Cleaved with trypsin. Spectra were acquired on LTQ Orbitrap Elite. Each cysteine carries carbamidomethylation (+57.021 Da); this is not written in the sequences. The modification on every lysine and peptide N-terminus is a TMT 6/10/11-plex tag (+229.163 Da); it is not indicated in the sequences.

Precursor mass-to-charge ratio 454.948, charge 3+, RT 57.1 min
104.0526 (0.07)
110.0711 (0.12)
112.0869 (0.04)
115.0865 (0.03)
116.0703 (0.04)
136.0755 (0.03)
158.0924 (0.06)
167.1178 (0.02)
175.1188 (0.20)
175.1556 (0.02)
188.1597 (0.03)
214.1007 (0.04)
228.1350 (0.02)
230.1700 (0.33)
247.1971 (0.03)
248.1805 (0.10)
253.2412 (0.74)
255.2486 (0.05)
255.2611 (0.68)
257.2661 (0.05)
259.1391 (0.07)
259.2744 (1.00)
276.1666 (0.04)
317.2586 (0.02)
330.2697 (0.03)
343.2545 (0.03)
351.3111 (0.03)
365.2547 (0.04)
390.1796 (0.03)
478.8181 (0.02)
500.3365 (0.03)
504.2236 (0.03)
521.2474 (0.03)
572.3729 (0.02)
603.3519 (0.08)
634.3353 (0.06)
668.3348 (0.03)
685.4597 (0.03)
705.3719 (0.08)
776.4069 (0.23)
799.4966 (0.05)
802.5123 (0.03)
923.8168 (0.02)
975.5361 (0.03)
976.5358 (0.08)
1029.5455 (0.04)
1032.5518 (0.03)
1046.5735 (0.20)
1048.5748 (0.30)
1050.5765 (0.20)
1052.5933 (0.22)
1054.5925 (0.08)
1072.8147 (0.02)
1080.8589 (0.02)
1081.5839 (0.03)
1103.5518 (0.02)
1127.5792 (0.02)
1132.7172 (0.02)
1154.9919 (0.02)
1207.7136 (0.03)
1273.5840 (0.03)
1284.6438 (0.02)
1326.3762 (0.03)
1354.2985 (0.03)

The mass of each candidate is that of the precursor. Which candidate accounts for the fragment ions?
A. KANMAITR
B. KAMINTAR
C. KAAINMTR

C. How many b and y ions match? 4 for A, 3 for B and 8 for C.

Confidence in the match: 0.99
Labelled peaks: imm M 104.0526; imm R-NH3 112.0869; y(1)-NH3 158.0924; y(1) 175.1188; intact tag 230.1700; y(2)-NH3 259.1391; y(2) 276.1666; b(3)++ 365.2547; y(3)-NH3 390.1796; b(5)++ 478.8181; y(4)-NH3 504.2236; y(4) 521.2474; y(5) 634.3353; y(6) 705.3719; y(7) 776.4069